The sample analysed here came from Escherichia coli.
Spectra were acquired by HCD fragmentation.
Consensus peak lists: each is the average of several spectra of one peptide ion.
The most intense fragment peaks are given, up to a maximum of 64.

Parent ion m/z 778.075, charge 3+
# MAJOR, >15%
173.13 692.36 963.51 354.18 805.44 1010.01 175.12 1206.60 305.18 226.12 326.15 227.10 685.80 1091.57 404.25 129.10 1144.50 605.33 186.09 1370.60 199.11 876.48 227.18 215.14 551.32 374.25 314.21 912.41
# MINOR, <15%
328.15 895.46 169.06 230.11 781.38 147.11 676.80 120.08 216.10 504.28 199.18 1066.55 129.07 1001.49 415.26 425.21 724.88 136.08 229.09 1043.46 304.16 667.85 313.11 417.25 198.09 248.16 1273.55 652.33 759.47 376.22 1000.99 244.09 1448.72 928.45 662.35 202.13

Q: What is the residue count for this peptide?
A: 21 residues long.

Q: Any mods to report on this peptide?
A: Yes. The peptide carries the following: deamidation on N11.

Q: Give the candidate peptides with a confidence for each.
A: SLITQNNINKN[+0.9840]QSALSTSIER (very strong)

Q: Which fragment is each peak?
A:
173.13 a2
692.36 y6
963.51 y9
805.44 y7
1010.01 y18^2+
175.12 y1
1206.60 y11
1091.57 y10
605.33 y5
876.48 y8
227.18 int(LI)
215.14 int(IT)
314.21 b3
895.46 y16^2+
230.11 int(TQ)
216.10 int(QS)
504.28 y4
199.18 int(LI-CO)
1066.55 y19^2+
1001.49 y18-NH3^2+
415.26 b4
724.88 y13^2+
229.09 int(NN)
304.16 y2
667.85 y12^2+
417.25 y3
198.09 int(QS-H2O)
244.09 int(N[+0.9840]Q)
1448.72 y13

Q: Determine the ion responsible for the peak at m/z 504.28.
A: The ion y4 gives the peak at m/z 504.28; it corresponds to the last 4 residues (SIER), charge 1+.